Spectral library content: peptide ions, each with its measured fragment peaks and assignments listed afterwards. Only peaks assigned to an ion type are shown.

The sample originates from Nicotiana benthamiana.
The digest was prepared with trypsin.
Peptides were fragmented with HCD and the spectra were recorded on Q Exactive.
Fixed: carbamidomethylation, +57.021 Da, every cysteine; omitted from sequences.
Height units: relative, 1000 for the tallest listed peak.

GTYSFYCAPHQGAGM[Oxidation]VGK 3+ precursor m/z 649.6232
159.076:229 b2, 204.134:373 y2, 207.111:260 internal SF-CO, 223.107:258 internal YS-CO, 233.092:170 internal YS-H2O
235.106:155 internal SF, 251.102:223 internal YS, 303.202:222 y3, 304.128:539 b3-H2O, 324.099:159 internal YC
380.159:233 internal YSF-H2O, 391.163:161 b4-H2O, 398.169:151 internal YSF, 450.721:287 y9²⁺, 467.248:144 y10-CH4SO²⁺
471.166:137 internal FYC, 499.247:414 y10²⁺, 534.767:148 y11²⁺, 582.779:143 y12-CH4SO²⁺, 614.778:491 y12²⁺
635.320:292 y7, 664.317:322 y13-CH4SO²⁺, 696.313:858 y13²⁺, 737.848:208 y14-CH4SO²⁺, 746.348:206 y8-NH3
763.380:243 y8, 769.847:443 y14²⁺, 781.359:277 y15-CH4SO²⁺, 813.361:541 y15²⁺, 900.440:188 y9
933.489:584 y10-CH4SO, 980.458:162 y10-NH3, 997.484:1000 y10, 1004.523:199 y11-CH4SO, 1068.521:215 y11
Probability correct: 0.99

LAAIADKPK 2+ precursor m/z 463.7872
157.134:850 a2, 185.129:1000 b2, 226.155:84 y2-H2O, 244.130:140 internal DK, 244.166:304 y2
256.166:461 b3, 315.167:110 internal ADK, 327.203:50 y6-H2O²⁺, 336.208:98 y6²⁺, 371.192:81 internal AIAD
371.727:80 y7²⁺, 372.262:162 y3, 407.245:99 y8²⁺, 487.288:136 y4, 558.325:872 y5
671.410:414 y6, 742.446:759 y7, 813.484:439 y8
Probability correct: 0.99